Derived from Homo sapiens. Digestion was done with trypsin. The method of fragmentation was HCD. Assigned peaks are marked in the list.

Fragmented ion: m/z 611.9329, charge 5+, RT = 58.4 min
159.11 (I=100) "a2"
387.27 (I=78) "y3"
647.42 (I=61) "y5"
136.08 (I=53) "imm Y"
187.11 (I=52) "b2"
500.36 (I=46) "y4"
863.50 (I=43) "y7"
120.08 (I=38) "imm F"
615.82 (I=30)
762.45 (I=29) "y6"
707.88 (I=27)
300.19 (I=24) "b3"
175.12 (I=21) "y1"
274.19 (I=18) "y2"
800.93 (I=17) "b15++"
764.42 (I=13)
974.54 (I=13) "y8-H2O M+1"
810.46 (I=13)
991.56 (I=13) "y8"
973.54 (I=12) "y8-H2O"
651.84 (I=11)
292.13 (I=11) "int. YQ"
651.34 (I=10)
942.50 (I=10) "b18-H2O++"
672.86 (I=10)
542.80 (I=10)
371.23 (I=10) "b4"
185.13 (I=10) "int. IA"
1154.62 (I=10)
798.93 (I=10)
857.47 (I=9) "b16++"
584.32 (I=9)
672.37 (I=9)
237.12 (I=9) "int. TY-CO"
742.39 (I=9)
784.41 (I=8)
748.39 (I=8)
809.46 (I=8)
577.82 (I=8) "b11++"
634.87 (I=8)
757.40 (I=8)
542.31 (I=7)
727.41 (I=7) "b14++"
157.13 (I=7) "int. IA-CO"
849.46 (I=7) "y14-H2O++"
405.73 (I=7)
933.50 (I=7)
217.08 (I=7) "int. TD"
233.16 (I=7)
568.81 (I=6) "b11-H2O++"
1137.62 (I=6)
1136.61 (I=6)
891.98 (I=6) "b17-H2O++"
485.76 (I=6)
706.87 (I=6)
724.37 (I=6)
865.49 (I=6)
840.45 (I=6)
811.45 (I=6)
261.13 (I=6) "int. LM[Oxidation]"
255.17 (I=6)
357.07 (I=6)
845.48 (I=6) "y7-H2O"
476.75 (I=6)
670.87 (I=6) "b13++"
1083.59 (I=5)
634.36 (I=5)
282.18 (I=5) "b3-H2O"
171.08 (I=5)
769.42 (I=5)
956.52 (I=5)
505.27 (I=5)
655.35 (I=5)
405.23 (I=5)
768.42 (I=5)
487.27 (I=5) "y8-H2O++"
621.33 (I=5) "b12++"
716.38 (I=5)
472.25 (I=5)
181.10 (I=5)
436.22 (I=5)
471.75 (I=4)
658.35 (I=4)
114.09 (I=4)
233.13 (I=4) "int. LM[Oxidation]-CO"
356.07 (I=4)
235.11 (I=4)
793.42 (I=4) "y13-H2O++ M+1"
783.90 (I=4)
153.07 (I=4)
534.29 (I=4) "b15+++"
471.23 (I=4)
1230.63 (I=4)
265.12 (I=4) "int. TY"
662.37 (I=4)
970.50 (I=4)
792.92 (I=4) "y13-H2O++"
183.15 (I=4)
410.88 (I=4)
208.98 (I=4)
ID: SVIAPLAEHHVSVLM[Oxidation]LSTYQTDFILVR
Reliability: 0.99
Alternatives: none
Calculated mass: 3054.6212 Da; Mass error: +2.3 ppm; Matched intensity: 65%; Protein: Cytosolic arginine sensor for mTORC1 subunit 1 (CASTOR1, Q8WTX7)